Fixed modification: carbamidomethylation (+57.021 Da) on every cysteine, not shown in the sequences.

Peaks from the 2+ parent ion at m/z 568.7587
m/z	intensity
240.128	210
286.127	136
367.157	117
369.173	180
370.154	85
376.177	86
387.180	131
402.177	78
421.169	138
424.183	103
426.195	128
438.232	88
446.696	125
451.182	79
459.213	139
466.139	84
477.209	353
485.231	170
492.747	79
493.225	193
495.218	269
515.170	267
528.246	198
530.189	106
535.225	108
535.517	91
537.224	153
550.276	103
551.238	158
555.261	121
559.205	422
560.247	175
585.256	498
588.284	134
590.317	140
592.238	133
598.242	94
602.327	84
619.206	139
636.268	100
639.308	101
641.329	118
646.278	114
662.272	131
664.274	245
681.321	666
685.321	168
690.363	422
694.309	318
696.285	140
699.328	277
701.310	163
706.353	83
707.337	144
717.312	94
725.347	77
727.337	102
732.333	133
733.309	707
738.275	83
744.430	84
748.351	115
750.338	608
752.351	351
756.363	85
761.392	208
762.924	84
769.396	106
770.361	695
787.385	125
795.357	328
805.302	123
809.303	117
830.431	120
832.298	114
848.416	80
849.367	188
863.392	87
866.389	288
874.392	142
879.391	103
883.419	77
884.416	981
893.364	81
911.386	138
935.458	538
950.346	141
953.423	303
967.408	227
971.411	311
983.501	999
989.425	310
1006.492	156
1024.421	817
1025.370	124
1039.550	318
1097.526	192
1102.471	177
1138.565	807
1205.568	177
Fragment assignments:
884.416: b8
733.309: y7-NH3
770.361: b7
681.321: b6-H2O
750.338: y7
585.256: PTNANS internal
752.351: b7-H2O
953.423: b9-H2O
866.389: b8-H2O
699.328: b6
369.173: b3-H2O
560.247: parent-NH3++
421.169: y4-NH3
732.333: y7-H2O
387.180: b3
367.157: y3
535.225: y5-NH3
879.391: y8
636.268: y6-NH3
370.154: b3-NH3
Proposed sequence: EKEPTNANSF
Estimated probability: 0.99
Other candidates: nothing close
Mods: none
Chemical formula: C48H73N13O19
Theoretical neutral mass: 1135.5146 Da
Explained intensity: 31%
Bond coverage: 5 of 9
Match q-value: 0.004
Protein's organism: Periconia digitata
Neutral mass: 1135.503 Da
Stretches of unproven order: E1-K2, P4-N6, S9-F10

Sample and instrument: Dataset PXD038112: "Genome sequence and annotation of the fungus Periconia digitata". Sample from Periconia digitata. Sample conditions: strain: Y3 (CNCM I-4278); material: mycelium. Digestion of the proteins employed trypsin. Acquisition instrument: timsTOF Pro.